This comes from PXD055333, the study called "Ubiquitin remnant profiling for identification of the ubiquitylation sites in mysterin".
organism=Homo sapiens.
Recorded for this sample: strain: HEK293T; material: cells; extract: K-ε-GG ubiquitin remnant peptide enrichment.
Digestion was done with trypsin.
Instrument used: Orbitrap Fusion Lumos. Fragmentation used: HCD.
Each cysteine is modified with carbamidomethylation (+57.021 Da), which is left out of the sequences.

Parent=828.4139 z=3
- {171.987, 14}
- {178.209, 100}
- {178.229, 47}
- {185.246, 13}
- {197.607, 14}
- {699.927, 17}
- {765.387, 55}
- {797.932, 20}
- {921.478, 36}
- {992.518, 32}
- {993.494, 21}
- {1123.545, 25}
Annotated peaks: y7 (765.39) | y9 (921.48) | y10 (992.52) | y11 (1123.55)
Match: ANK[+114.0429]EILDEAYVMAGVGSPYVSR
Est. probability: 60%
Alternatives: another sequence or form (40%)
Precursor neutral mass: 2482.220 Da